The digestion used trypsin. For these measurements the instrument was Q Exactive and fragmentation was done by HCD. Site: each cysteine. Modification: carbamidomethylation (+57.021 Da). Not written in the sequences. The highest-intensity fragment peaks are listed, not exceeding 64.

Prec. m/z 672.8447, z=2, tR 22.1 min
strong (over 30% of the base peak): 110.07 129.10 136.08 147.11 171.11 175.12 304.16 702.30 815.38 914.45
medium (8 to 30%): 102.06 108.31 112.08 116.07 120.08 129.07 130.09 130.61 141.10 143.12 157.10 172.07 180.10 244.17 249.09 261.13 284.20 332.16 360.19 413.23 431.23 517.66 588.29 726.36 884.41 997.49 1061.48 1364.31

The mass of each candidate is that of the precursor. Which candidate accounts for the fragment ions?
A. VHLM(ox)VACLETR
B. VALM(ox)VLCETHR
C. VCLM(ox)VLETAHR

B, VALM(ox)VLCETHR. Totals of matched b and y ions: 1 for A, 9 for B and 2 for C.

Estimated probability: 0.99
Ion assignments: H immonium at 110.07 | y1 at 175.12 | y6 at 815.38 | y7 at 914.45 | b2 at 171.11 | y5 at 702.30 | y8-CH4SO at 997.49 | b3 at 284.20 | b4 at 431.23 | E immonium at 102.06 | internal LM(ox) at 261.13 | internal ALM(ox) at 332.16 | a2 at 143.12 | y3 at 413.23 | y8 at 1061.48 | internal LM(ox)V at 360.19